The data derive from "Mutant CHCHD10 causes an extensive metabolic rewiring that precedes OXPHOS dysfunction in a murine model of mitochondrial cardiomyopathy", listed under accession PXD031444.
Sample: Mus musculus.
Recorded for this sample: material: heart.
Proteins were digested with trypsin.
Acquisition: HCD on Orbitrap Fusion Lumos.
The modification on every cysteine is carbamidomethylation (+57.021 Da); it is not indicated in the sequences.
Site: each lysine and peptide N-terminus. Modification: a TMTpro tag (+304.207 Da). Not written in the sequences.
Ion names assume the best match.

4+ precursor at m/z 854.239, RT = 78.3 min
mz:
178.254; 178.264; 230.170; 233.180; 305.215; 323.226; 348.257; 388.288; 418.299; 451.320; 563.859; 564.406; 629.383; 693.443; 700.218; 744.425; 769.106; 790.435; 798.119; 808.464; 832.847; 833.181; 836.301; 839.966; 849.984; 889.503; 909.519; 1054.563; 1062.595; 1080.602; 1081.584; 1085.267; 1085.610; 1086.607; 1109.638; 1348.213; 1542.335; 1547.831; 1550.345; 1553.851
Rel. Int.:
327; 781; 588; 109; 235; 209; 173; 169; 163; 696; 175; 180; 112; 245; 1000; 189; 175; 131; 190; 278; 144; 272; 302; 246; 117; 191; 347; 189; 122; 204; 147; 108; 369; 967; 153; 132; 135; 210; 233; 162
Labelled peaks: 451.320 is y1+ +K | 564.406 is y2+ +L | 693.443 is y3+ +E | 909.519 is y5+ +TD | 1109.638 is y7+ +SI | 418.299 is b1+ +L | 563.859 is b4++ +KFE | 629.383 is b5++ +M | 744.425 is b7++ +TE | 769.106 is b11+++ | 798.119 is b12+++ +S | 1080.602 is b10-NH3++ | 849.984 is prec-NH3++++ | 305.215 is intact tag
Interpretation: LKFEMTEQEKQSITDELK
Certainty: very high
Formula: C127[13C]28H257N27[15N]8O46S
Monoisotopic mass: 3412.9270 Da
Explained intensity: 29%
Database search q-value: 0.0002
Source protein: Sarcolemmal membrane-associated protein (Slmap, Q3URD3)
Species: Mus musculus
Observed mass: 3412.927 Da
Order not shown by the fragments: K2-E4, T6-E7, Q8-Q11, T14-D15